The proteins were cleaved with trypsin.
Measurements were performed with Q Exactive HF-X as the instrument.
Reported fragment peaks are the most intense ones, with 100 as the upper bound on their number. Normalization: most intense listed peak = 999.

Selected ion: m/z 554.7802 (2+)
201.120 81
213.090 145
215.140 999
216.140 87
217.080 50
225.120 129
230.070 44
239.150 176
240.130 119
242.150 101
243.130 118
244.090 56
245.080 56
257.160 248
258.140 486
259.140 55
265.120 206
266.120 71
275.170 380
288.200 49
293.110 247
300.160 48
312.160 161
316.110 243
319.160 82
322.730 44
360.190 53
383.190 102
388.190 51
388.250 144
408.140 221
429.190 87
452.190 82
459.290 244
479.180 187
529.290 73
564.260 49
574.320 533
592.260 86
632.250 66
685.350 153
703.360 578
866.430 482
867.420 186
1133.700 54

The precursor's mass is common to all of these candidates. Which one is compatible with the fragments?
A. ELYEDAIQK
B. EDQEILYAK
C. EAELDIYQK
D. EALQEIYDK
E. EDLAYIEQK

The answer is A.

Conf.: high
Identified fragments: 215.140 a2, 225.120 b2-18, 242.150 int(IQ), 243.130 b2, 257.160 y2-18, 258.140 y2-17, 275.170 y2, 293.110 int(YE), 316.110 int(EDA), 388.190 b3-18, 388.250 y3, 408.140 int(YED), 459.290 y4, 574.320 y5, 632.250 b5-18, 685.350 y6-18, 703.360 y6, 866.430 y7